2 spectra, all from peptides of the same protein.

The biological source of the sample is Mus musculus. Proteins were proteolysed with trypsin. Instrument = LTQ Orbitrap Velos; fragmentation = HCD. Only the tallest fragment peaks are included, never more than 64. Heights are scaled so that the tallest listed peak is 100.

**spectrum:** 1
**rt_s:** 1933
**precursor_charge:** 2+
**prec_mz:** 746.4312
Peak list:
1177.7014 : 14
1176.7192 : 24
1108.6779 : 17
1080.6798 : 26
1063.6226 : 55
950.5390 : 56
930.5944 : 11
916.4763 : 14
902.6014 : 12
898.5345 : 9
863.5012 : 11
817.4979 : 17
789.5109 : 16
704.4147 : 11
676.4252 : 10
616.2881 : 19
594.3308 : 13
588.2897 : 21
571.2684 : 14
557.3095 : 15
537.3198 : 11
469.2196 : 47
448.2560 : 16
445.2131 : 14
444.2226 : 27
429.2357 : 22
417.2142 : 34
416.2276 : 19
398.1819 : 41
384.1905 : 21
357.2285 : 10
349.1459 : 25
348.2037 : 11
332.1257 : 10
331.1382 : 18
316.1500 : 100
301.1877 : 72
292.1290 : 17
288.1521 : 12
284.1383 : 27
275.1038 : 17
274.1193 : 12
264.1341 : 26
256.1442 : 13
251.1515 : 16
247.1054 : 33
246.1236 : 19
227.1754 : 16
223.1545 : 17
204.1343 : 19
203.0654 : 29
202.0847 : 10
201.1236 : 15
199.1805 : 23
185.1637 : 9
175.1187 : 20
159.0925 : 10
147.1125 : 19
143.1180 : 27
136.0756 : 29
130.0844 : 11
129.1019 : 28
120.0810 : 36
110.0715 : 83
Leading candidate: SDILLSLRPLHID (prob. 99%)
Peak annotations: 110.0715: imm(H); 203.0654: b2; 288.1521: a3; 316.1500: b3; 348.2037: internal-PLH; 384.1905: y3; 429.2357: b4; 594.3308: y5; 863.5012: y7; 898.5345: b8; 950.5390: y8; 1063.6226: y9; 1080.6798: a10; 1108.6779: b10; 1176.7192: y10

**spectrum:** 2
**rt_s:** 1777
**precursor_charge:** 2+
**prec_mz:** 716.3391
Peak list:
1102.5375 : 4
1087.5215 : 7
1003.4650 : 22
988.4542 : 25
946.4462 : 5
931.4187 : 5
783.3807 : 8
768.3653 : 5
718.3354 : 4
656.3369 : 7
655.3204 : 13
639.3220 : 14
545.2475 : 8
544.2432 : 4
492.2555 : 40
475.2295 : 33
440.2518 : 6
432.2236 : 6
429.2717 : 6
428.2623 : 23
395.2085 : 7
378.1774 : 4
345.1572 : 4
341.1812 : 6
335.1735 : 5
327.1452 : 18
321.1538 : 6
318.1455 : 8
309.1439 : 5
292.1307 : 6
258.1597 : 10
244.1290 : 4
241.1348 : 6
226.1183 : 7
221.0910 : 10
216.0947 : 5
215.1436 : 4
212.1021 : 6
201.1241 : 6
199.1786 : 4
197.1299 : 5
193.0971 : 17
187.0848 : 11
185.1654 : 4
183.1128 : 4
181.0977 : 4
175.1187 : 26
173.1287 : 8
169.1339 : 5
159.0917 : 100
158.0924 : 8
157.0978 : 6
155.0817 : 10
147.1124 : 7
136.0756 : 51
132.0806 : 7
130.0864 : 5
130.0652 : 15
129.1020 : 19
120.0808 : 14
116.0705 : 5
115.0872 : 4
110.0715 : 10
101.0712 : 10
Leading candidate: GTWVGYEFPGYR (prob. 99%)
Peak annotations: 120.0808: imm(F); 129.1020: internal-VG-CO; 136.0756: imm(Y); 155.0817: internal-PG; 157.0978: internal-VG; 158.0924: y1-NH3; 159.0917: imm(W); 175.1187: y1; 193.0971: internal-GY-CO; 221.0910: internal-GY; 318.1455: internal-PGY; 321.1538: y2-NH3; 327.1452: b3-H2O; 345.1572: b3; 378.1774: y3-NH3; 395.2085: y3; 475.2295: y4-NH3; 492.2555: y4; 639.3220: y5; 768.3653: y6; 931.4187: y7; 988.4542: y8; 1087.5215: y9

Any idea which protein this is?
Beta-crystallin B3 (Crybb3, Q9JJU9).

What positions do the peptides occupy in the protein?
SDILLSLRPLHID (98-110), GTWVGYEFPGYR (156-167).

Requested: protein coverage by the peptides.
Sequence coverage: 25/211 residues, 12%.